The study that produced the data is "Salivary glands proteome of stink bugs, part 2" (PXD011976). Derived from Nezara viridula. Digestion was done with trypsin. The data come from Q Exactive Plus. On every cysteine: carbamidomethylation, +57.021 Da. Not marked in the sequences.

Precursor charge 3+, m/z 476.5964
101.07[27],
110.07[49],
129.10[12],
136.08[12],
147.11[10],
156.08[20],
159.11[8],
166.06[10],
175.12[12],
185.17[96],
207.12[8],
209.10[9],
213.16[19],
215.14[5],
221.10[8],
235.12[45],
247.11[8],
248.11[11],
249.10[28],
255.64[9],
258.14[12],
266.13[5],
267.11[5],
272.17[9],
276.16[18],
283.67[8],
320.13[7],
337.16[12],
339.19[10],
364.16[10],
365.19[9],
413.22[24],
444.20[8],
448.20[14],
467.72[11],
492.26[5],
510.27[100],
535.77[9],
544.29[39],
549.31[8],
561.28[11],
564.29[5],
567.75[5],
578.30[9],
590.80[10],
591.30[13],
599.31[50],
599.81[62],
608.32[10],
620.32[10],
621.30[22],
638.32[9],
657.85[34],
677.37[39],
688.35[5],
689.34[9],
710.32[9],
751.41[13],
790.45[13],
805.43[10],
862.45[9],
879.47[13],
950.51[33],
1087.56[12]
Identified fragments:
- 147.11: y1 +K
- 276.16: y2 +E
- 413.22: y3 +H
- 510.27: y4 +P
- 255.64: y4^2
- 638.32: y5 +Q
- 751.41: y6 +I
- 879.47: y7 +Q
- 950.51: y8 +A
- 1087.56: y9 +H
- 544.29: y9^2
- 608.32: y10^2 +Q
- 657.85: y11^2 +V
- 213.16: b2 +LV
- 549.31: b5 +QHA
- 677.37: b6 +Q
- 339.19: b6^2
- 790.45: b7 +I
- 129.10: y1-H2O
- 258.14: y2-H2O
- 492.26: y4-H2O
- 620.32: y5-H2O
- 621.30: y5-NH3
- 862.45: y7-NH3
- 535.77: y9-NH3^2
- 599.31: y10-H2O^2
- 599.81: y10-NH3^2
- 185.17: a2
- 207.12: internal PH-CO
- 209.10: internal HA
- 235.12: internal PH
- 249.10: internal HE-H2O
- 266.13: internal QH
- 267.11: internal HE
- 337.16: internal QHA
- 364.16: internal PHE
- 365.19: internal VQH
- 101.07: Q immonium
- 110.07: H immonium
Leading candidate: LVQHAQIQPHEK - very high, 99%
Modified residues: none
Calculated monoisotopic mass: 1426.7681 Da
Intensity explained: 79%
From protein: Protein ROP (NEZAVI_LOCUS10218, A0A9P0HFN6)
Taxon: Nezara viridula